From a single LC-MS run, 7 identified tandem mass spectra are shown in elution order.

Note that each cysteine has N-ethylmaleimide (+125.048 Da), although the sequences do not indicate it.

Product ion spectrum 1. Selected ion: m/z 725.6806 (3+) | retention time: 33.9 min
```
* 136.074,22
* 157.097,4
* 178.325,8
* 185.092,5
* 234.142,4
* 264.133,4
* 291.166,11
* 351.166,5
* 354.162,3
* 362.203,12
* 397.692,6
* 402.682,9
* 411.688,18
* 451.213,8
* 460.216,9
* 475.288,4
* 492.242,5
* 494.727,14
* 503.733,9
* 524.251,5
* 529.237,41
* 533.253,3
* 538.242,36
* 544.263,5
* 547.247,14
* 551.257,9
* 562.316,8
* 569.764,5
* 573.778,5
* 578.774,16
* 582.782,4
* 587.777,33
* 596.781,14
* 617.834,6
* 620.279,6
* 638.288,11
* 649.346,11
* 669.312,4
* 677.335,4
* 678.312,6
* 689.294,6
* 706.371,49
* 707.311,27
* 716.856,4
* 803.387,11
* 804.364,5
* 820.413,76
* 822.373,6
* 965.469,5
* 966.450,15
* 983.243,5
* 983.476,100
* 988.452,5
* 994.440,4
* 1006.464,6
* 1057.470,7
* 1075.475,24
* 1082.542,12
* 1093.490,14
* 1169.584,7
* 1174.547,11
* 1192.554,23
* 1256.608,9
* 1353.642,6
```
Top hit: SPASHASSPPSSVYNGSSLAGSK
Assignment confidence: 0.99
Labelled peaks: 234.142 y_2+ | 291.166 y_3+ | 362.203 y_4+ | 475.288 y_5+ | 562.316 y_6+ | 649.346 y_7+ | 706.371 y_8+ | 820.413 y_9+ | 983.476 y_10+ | 492.242 y_10++ | 1082.542 y_11+ | 1169.584 y_12+ | 1256.608 y_13+ | 677.335 y_14++ | 185.092 b_2+ | 551.257 b_6+ | 638.288 b_7+ | 822.373 b_9+ | 411.688 b_9++ | 460.216 b_10++ | 1006.464 b_11+ | 503.733 b_11++ | 1093.490 b_12+ | 547.247 b_12++ | 1192.554 b_13+ | 596.781 b_13++ | 678.312 b_14++ | 803.387 y_9-NH3+ | 965.469 y_10-H2O+ | 966.450 y_10-NH3+ | 716.856 y_15-H2O++ | 620.279 b_7-H2O+ | 707.311 b_8-H2O+ | 354.162 b_8-H2O++ | 804.364 b_9-H2O+ | 402.682 b_9-H2O++ | 451.213 b_10-H2O++ | 988.452 b_11-H2O+ | 494.727 b_11-H2O++ | 1075.475 b_12-H2O+ | 538.242 b_12-H2O++ | 1174.547 b_13-H2O+ | 587.777 b_13-H2O++ | 669.312 b_14-H2O++ | 157.097 a_2+ | 136.074 Y immonium

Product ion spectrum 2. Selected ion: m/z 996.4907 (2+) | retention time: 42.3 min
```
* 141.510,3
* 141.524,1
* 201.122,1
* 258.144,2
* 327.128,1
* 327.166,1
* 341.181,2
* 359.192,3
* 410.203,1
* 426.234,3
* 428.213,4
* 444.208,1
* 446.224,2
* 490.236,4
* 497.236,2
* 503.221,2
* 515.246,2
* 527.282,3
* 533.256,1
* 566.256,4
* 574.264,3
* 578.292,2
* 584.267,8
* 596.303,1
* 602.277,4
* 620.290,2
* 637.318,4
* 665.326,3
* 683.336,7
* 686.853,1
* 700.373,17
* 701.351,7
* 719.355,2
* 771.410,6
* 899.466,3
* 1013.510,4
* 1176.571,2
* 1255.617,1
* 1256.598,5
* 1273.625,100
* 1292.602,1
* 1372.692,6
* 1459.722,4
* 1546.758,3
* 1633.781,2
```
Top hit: SAVTSSSVPYNQAPISNNR
Assignment confidence: 0.99
Labelled peaks: 490.236 y_4+ | 700.373 y_6+ | 771.410 y_7+ | 899.466 y_8+ | 1013.510 y_9+ | 1176.571 y_10+ | 1273.625 y_11+ | 637.318 y_11++ | 1372.692 y_12+ | 686.853 y_12++ | 1459.722 y_13+ | 1546.758 y_14+ | 1633.781 y_15+ | 258.144 b_3+ | 359.192 b_4+ | 446.224 b_5+ | 533.256 b_6+ | 620.290 b_7+ | 719.355 b_8+ | 1292.602 b_13+ | 1255.617 y_11-H2O+ | 1256.598 y_11-NH3+ | 341.181 b_4-H2O+ | 428.213 b_5-H2O+ | 515.246 b_6-H2O+ | 602.277 b_7-H2O+ | 701.351 b_8-H2O+ | 201.122 int(VT) | 503.221 int(PYNQ) | 574.264 int(PYNQA)

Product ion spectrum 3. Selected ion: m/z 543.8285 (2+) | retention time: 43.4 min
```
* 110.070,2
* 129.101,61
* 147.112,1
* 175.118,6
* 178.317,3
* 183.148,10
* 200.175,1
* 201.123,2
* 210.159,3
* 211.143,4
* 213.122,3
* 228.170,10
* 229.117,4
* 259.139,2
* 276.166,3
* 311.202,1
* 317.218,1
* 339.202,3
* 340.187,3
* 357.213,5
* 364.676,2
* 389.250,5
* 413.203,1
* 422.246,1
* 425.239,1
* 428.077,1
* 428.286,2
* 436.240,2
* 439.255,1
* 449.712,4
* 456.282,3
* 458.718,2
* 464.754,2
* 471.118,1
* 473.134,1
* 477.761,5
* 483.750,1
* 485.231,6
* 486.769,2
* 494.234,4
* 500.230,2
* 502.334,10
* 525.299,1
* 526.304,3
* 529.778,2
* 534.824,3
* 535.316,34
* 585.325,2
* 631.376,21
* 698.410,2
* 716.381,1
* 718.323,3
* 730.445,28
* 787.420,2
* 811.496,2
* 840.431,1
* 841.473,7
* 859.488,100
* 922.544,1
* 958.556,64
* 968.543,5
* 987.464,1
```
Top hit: KVEVEILTR
Assignment confidence: 0.99
Labelled peaks: 175.118 y_1+ | 276.166 y_2+ | 389.250 y_3+ | 502.334 y_4+ | 631.376 y_5+ | 730.445 y_6+ | 859.488 y_7+ | 958.556 y_8+ | 228.170 b_2+ | 357.213 b_3+ | 456.282 b_4+ | 585.325 b_5+ | 698.410 b_6+ | 811.496 b_7+ | 259.139 y_2-NH3+ | 841.473 y_7-H2O+ | 210.159 b_2-H2O+ | 211.143 b_2-NH3+ | 339.202 b_3-H2O+ | 340.187 b_3-NH3+ | 439.255 b_4-NH3+ | 200.175 a_2+ | 428.286 a_4+ | 534.824 p-H2O++ | 535.316 p-NH3++ | 201.123 int(VE-CO) | 229.117 int(VE)

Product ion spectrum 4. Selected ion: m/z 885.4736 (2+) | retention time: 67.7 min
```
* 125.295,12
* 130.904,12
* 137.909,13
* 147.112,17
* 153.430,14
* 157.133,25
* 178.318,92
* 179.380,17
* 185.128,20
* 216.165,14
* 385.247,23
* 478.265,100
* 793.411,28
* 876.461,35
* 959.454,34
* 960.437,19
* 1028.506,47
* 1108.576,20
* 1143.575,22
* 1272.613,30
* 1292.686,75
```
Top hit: AILSLEALHTQDPSFK
Assignment confidence: 0.90
Labelled peaks: 147.112 y_1+ | 478.265 y_4+ | 959.454 y_8+ | 1143.575 y_10+ | 1272.613 y_11+ | 793.411 y_14++ | 185.128 b_2+ | 385.247 b_4+ | 1292.686 b_12+ | 157.133 a_2+ | 876.461 p-H2O++

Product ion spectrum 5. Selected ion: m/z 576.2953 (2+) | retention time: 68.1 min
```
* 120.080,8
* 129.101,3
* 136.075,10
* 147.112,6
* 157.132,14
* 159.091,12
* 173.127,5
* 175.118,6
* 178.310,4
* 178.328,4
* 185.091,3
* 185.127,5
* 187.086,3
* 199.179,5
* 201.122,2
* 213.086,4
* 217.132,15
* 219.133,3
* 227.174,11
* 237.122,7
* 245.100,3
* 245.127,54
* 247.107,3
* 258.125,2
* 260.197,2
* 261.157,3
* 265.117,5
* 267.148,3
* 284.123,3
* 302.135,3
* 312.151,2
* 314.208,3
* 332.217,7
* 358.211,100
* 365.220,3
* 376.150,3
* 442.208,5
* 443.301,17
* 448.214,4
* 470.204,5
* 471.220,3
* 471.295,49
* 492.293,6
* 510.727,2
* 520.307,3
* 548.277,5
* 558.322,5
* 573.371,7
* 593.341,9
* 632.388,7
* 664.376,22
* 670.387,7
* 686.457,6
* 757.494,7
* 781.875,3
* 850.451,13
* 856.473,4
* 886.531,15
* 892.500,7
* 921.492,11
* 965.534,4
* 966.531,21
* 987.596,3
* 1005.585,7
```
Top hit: ETAWATGLFR
Assignment confidence: 0.99
Labelled peaks: 175.118 y_1+ | 492.293 y_4+ | 593.341 y_5+ | 664.376 y_6+ | 850.451 y_7+ | 921.492 y_8+ | 302.135 b_3+ | 213.086 b_2-H2O+ | 284.123 b_3-H2O+ | 470.204 b_4-H2O+ | 120.080 F immonium | 159.091 W immonium

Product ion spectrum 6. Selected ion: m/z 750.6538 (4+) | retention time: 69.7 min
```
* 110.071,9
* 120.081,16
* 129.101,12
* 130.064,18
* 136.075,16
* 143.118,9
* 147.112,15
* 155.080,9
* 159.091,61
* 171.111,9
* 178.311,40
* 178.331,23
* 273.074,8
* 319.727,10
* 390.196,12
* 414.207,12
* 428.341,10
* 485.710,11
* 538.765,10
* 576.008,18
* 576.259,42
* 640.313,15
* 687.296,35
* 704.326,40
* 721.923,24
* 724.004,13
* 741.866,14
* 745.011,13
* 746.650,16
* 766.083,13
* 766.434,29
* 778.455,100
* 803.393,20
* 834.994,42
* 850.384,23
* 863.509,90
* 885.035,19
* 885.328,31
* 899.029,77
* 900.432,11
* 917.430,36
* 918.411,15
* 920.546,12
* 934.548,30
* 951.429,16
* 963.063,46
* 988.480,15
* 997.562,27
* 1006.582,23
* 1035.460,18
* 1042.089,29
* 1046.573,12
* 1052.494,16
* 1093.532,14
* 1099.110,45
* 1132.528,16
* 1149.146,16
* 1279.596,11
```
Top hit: FISTNVRRAGLLNLIGAAGSANVQGEDQK
Assignment confidence: 0.99
Labelled peaks: 147.112 y_1+ | 390.196 y_3+ | 576.259 y_5+ | 704.326 y_6+ | 803.393 y_7+ | 917.430 y_8+ | 988.480 y_9+ | 1132.528 y_11+ | 721.923 b_13++ | 778.455 b_14++ | 834.994 b_15++ | 863.509 b_16++ | 576.008 b_16+++ | 899.029 b_17++ | 934.548 b_18++ | 963.063 b_19++ | 1006.582 b_20++ | 1042.089 b_21++ | 1099.110 b_22++ | 129.101 y_1-H2O+ | 687.296 y_6-NH3+ | 997.562 b_20-H2O++ | 143.118 int(GL-CO) | 171.111 int(GL) | 120.081 F immonium

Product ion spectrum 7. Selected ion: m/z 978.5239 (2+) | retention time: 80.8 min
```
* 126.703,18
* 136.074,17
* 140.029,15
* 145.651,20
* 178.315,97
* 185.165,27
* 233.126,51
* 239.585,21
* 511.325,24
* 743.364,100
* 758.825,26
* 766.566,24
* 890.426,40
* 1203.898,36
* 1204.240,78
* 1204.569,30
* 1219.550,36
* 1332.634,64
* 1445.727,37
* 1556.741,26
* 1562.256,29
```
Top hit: LVQGLLLEEAFPGQAGEGK
Assignment confidence: 0.90
Labelled peaks: 743.364 y_8+ | 890.426 y_9+ | 1219.550 y_12+ | 1332.634 y_13+ | 1445.727 y_14+ | 511.325 b_5+ | 185.165 a_2+

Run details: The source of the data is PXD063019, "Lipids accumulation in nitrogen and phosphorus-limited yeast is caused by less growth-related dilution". Species in the dataset: Yarrowia lipolytica and Rhodotorula toruloides. Sample details: strain: IFO0880; material: cells; method: label-free data-dependent acquisition, Orbitrap Fusion Lumos. Protease used: trypsin. Fragmented using HCD.